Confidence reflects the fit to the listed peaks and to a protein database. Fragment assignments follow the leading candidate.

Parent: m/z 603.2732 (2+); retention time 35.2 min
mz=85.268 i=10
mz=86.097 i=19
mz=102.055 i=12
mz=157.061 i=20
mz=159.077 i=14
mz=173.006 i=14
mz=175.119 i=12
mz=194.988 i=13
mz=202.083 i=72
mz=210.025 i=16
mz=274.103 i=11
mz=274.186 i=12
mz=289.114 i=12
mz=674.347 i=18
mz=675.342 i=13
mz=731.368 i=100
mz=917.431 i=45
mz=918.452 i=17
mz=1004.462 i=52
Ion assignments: 175.12 is y1, 274.19 is y2, 674.35 is y6, 731.37 is y7, 917.43 is y9, 1004.46 is y10, 202.08 is b2, 289.11 is b3, 274.10 is SGE internal, 102.06 is immonium E
Potential peptides:
  SNSGEGGEDVVR [very high, 99%]
Modified residues: none
Chemical formula: C46H76N16O22
Monoisotopic mass: 1204.5320 Da
Error: -0.1 ppm
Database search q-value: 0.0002
Measured neutral mass: 1204.532 Da
Residues whose order the peaks leave open: S1-N2, G4-E5, G7-V10

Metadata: Log-phase biomass pooled from duplicate cultures; SDS/HEPES lysis, DTT/iodoacetamide, magnetic bead (SP3-like) cleanup, overnight trypsin digestion; reverse-phase LC-MS/MS on a Q Exactive, technical triplicate injections, spectral counting. Recorded for this sample: organism: Thalassiosira pseudonana; strain: CCMP1335; material: whole cells; treatment: zinc added (no cobalt); time: log phase; medium: EDTA-buffered trace metal seawater medium. The digesting enzyme was trypsin. Spectra from Q Exactive.